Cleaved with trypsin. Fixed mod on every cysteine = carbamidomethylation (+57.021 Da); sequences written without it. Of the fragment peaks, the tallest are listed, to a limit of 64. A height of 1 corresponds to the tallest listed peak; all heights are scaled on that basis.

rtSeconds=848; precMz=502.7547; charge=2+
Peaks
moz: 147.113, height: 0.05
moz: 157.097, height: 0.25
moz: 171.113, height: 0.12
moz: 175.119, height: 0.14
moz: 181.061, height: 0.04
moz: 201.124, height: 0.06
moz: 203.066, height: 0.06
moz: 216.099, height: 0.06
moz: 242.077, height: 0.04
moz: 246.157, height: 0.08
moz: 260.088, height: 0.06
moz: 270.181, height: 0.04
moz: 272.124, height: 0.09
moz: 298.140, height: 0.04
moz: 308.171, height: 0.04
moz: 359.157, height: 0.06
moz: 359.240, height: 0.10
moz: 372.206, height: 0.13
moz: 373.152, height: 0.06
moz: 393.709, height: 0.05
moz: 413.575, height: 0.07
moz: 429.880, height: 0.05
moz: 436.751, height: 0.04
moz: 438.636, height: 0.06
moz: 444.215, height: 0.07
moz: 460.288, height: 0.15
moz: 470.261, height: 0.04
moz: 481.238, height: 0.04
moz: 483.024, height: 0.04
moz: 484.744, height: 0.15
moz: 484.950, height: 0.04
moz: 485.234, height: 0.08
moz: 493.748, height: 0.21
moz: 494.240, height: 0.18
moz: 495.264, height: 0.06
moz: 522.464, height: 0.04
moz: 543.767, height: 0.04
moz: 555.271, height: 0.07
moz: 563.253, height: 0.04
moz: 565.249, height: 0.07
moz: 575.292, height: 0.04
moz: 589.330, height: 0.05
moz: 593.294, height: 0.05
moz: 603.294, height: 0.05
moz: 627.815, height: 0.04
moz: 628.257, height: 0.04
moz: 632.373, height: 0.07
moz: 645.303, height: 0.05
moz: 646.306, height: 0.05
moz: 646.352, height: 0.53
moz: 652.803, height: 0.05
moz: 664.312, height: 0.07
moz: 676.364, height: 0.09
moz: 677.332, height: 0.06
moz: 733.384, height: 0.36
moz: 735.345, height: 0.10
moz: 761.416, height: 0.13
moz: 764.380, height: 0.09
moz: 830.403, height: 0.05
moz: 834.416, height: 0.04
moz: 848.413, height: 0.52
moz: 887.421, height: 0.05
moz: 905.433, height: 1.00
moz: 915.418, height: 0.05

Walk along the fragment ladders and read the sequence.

The precursor has m/z 502.7547 and charge 2+, which gives a neutral mass of 1003.495 Da.

y ladder (C-terminus first), start = water + proton (19.018):
y1 175.119: +156.101 = R
y2 246.157: +71.038 = A
y3 359.240: +113.083 = L/I
y4 460.288: +101.048 = T
y5 589.330: +129.042 = E
y6 646.352: +57.022 = G
y7 733.384: +87.032 = S
y8 848.413: +115.029 = D
y9 905.433: +57.020 = G
What is left from the last y ion to MH+: 99.07 = V

b series read N-terminus first; origin at a proton (1.007):
b ion 157.097: +156.090 = a gap, perhaps R, or G + V
b ion 272.124: +115.027 = D
b ion 359.157: +87.033 = S

The matched peptide is VGDSGETLAR, calculated mass 1003.493 Da. The masses do not tell L from I, so that choice is not read from the ladders.

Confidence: very strong
Fragment annotation: {"157.097": "b2", "175.119": "y1", "203.066": "DS internal", "242.077": "GDS-H2O internal", "246.157": "y2", "260.088": "GDS internal", "272.124": "b3", "359.157": "b4", "359.240": "y3", "444.215": "y9-H2O^2+", "460.288": "y4", "493.748": "precursor-H2O^2+", "494.240": "precursor-NH3^2+", "589.330": "y5", "628.257": "b7-H2O", "646.352": "y6", "733.384": "y7", "848.413": "y8", "887.421": "y9-H2O", "905.433": "y9"}